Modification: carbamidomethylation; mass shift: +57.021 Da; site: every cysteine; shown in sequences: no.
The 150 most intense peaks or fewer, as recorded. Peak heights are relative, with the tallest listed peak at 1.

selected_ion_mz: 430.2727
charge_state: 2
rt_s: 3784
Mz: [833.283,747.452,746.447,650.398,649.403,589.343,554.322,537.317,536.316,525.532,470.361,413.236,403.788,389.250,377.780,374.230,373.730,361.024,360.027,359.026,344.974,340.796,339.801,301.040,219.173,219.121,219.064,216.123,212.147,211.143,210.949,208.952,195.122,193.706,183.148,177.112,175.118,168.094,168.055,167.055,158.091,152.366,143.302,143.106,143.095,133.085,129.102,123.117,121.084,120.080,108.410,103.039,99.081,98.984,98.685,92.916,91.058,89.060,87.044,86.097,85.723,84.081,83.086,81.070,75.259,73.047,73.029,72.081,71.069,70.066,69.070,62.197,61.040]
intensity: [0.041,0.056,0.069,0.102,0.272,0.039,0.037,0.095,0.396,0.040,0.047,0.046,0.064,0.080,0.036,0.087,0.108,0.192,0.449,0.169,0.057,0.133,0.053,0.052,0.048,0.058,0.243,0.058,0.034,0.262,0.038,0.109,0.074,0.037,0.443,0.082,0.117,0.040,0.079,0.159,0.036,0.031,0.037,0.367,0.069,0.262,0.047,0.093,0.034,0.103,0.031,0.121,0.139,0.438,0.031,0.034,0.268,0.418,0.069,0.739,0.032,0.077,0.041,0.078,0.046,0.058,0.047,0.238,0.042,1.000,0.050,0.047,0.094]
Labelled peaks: 175.118 y1 +R, 389.250 y3 +TL, 536.316 y4 +F, 649.403 y5 +L, 746.447 y6 +P, 373.730 y6^2+, 211.143 b2 +LP, 158.091 y1-17, 183.148 a2, 70.066 immonium P, 86.097 immonium L/I, 120.080 immonium F, 71.069 immonium P 13C, 212.147 b2 13C, 374.230 y6^2+ 13C, 537.317 y4 13C, 747.452 y6 13C
Suggested sequence: LPLFTLR
Reliability: 99%
Other candidates: -
Chemical formula: C42H70N10O9; Explained intensity: 40%; Bonds covered: 5 of 6; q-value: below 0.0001; Observed mass: 858.531 Da; Order taken from the database: T5-L6

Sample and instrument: The sample comes from Nitrospira moscoviensis. The sample: run type: fraction series; strain: M-1; genome: NZ_CP011801.1; material: cells; medium: NOB mineral salts medium with nitrite; setting: membrane bioreactor, steady state; extract: soluble protein fraction, high pH reversed-phase fractionated; fraction: high pH fraction 8. Proteins were subjected to digestion with trypsin. These spectra were measured on Q Exactive.